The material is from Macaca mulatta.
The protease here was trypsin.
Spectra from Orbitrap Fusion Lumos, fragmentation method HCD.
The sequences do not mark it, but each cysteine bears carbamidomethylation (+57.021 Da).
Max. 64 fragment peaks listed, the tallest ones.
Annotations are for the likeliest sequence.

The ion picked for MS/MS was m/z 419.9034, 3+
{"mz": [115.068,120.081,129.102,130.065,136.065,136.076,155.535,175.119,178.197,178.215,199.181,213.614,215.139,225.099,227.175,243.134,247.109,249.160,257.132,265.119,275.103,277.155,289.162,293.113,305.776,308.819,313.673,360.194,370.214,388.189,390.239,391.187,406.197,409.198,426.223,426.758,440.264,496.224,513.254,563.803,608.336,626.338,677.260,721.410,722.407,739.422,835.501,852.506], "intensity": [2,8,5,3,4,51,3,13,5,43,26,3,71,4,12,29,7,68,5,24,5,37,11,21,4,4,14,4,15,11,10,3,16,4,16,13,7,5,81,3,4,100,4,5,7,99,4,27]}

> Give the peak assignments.
136.08 = immonium Y | 175.12 = y1 | 199.18 = internal-LL-CO | 213.61 = y3^2 | 215.14 = a2 | 225.10 = internal-SH | 227.18 = internal-LL | 243.13 = b2 | 249.16 = internal-YL-CO | 257.13 = y4^2 | 265.12 = internal-EY-CO | 275.10 = internal-EY-H2O | 277.16 = internal-YL | 289.16 = y2 | 293.11 = internal-EY | 313.67 = y5^2 | 370.21 = y6^2 | 388.19 = b3-H2O | 390.24 = internal-YLL | 406.20 = b3 | 409.20 = y3-NH3 | 426.22 = y3 | 426.76 = y7^2 | 496.22 = y4-NH3 | 513.25 = y4 | 563.80 = y9-H2O^2 | 626.34 = y5 | 721.41 = y6-H2O | 739.42 = y6 | 852.51 = y7

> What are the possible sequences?
  LEYLLLSHNR | secure, 99%

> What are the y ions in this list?
y1, y2, y3, y4, y5, y6 and y7.

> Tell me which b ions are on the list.
b2 and b3.